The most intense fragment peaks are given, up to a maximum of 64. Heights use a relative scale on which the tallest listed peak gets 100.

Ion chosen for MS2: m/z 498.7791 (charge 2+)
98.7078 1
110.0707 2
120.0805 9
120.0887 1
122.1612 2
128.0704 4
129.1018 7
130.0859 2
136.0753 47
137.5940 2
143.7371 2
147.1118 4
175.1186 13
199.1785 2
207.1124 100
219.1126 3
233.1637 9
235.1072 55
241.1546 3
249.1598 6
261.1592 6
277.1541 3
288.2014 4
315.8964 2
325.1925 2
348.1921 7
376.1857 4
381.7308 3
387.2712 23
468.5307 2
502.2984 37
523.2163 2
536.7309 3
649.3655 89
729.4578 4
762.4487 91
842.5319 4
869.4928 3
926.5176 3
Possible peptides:
1) AYLFDVIR, 0.99
Modified residues: none; Calculated monoisotopic mass: 995.5440 Da; Precursor error: -0.4 ppm; Matched intensity: 89%; Protein: Alpha-amylase (WMQ36_26805, A0ABV1DDY0); Residues: 167-174; Taxon: Enterocloster hominis; Observed mass: 995.544 Da
Annotation:
- a2, 207.1124
- y6, 762.4487
- y5, 649.3655
- b2, 235.1072
- imm Y, 136.0753
- y4, 502.2984
- y3, 387.2712
- y1, 175.1186
- imm F, 120.0805
- internal LF-28, 233.1637
- b3, 348.1921
- internal YL-28, 249.1598
- internal LF, 261.1592
- internal LFD, 376.1857
- y2, 288.2014
- internal YL, 277.1541
- y6(2+), 381.7308

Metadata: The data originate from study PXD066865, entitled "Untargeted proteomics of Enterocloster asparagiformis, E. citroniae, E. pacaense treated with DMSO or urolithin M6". The sample: material: cell lysate; treatment: vehicle (DMSO); time: 4 h. The digestion used trypsin. Analysis was carried out on Orbitrap Fusion.